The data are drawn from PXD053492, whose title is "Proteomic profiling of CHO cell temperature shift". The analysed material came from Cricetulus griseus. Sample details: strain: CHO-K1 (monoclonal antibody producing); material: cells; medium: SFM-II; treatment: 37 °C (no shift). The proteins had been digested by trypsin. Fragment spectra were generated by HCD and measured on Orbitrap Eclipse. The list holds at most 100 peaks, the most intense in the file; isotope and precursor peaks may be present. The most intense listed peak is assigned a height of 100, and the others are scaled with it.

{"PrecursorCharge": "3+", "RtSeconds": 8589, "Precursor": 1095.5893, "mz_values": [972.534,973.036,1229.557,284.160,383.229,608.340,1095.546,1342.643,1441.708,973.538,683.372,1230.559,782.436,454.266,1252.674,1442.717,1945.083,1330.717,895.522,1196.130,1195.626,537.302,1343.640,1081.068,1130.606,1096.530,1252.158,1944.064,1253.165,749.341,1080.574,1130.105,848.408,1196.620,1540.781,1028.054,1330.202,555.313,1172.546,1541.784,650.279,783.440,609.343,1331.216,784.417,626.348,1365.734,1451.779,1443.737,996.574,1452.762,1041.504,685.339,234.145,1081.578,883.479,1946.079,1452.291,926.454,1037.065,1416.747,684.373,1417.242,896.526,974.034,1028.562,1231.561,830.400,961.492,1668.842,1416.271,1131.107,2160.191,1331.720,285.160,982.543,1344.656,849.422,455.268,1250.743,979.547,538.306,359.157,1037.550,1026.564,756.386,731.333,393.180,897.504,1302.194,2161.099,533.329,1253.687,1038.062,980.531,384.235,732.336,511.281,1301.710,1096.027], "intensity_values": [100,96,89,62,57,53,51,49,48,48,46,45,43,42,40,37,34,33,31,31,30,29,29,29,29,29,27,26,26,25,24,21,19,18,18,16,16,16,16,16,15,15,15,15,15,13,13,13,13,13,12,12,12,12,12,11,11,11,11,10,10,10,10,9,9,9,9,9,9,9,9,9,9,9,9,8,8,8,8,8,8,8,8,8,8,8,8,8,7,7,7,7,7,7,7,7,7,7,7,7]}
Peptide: [+42.0106]-AVAVATAGVLMVSEPGPAEELAKLEYLSLVSK - firm
Mods: acetylation on the N-terminus; Matched intensity: 55%; Bond coverage: 15 of 31; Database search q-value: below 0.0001
Matched peaks: 234.145 is y2; 284.160 is b3; 383.229 is b4; 384.235 is b4 isotope; 454.266 is b5; 455.268 is b5 isotope; 533.329 is y5; 537.302 is b6-H2O; 538.306 is b6-H2O isotope; 555.313 is b6; 608.340 is b7-H2O; 609.343 is b7-H2O isotope; 626.348 is b7; 683.372 is b8; 684.373 is b8 isotope; 782.436 is b9; 783.440 is b9 isotope; 895.522 is b10; 896.526 is b10 isotope; 972.534 is y18²⁺; 973.036 is y18²⁺ isotope; 973.538 is y18²⁺ 2nd isotope; 974.034 is y18²⁺ 3rd isotope; 1026.564 is b11; 1028.054 is y19-H2O²⁺; 1028.562 is y19-H2O²⁺ isotope; 1037.065 is y19²⁺; 1080.574 is y20²⁺; 1081.068 is y20²⁺ isotope; 1081.578 is y20²⁺ 2nd isotope; 1130.105 is y21²⁺; 1130.606 is y21²⁺ isotope; 1131.107 is y21²⁺ 2nd isotope; 1195.626 is y22²⁺; 1196.130 is y22²⁺ isotope; 1250.743 is y11; 1252.158 is y23²⁺; 1301.710 is y24²⁺; 1330.202 is y25²⁺; 1365.734 is y26²⁺; 1416.271 is y27²⁺; 1451.779 is y28²⁺; 1452.291 is y28²⁺ isotope; 1944.064 is y18; 1945.083 is y18 isotope; 1946.079 is y18 2nd isotope
Likely interfering peptide: AGYTEQVVIGMDVAASEFFR, charge 2, m/z 1095.52; its peaks: 650.279 is b6; 749.341 is b7; 848.408 is b8; 961.492 is b9; 1041.504 is y9; 1172.546 is y10; 1229.557 is y11; 1342.643 is y12; 1441.708 is y13; 1540.781 is y14; 1668.842 is y15